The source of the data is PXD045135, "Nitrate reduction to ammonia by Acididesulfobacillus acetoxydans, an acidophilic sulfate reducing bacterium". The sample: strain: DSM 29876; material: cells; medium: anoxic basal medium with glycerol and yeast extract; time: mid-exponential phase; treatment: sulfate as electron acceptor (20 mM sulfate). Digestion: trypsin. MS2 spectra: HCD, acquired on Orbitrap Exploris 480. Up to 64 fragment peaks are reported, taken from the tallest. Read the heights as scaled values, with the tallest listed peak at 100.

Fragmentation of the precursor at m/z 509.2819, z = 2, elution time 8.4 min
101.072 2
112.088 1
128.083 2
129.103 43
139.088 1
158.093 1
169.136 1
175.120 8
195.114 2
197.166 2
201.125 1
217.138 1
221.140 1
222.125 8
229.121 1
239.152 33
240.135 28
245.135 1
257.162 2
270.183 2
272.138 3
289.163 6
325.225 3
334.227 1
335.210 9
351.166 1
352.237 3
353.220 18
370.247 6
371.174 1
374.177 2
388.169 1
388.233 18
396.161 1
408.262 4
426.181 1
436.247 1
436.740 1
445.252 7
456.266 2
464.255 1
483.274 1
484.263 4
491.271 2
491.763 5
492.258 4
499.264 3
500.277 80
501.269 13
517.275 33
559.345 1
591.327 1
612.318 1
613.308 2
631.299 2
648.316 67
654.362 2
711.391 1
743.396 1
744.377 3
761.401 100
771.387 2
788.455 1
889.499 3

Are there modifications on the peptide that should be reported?
No modifications to list.

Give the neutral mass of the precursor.
1016.549 Da, which is the difference m/z − 1.00728 multiplied by 2.

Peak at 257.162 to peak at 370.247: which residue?
The gap amounts to 113.085; the matching residue is leucine or isoleucine (L/I) at residue mass 113.084.

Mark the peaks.
175.120: y1 +R | 289.163: y2 +N | 388.233: y3 +V | 517.275: y4 +E | 648.316: y5 +M | 761.401: y6 +L | 889.499: y7 +K | 445.252: y7^2+ | 257.162: b2 +QK | 370.247: b3 +L | 158.093: y1-NH3 | 272.138: y2-NH3 | 499.264: y4-H2O | 743.396: y6-H2O | 744.377: y6-NH3 | 436.247: y7-H2O^2+ | 436.740: y7-NH3^2+ | 239.152: b2-H2O | 240.135: b2-NH3 | 352.237: b3-H2O | 353.220: b3-NH3 | 483.274: b4-H2O | 484.263: b4-NH3 | 612.318: b5-H2O | 613.308: b5-NH3 | 711.391: b6-H2O | 101.072: a1 | 500.277: precursor-H2O^2+ | 201.125: int EV-CO | 217.138: int LM-CO | 229.121: int EV | 245.135: int LM | 374.177: int LME | 112.088: imm R-NH3

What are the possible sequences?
{"QKLMEVNR": 0.99}

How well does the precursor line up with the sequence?
m/z (calc) = 509.2791; error = +5.4 ppm.

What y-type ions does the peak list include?
y1, y2, y3, y4, y5, y6 and y7.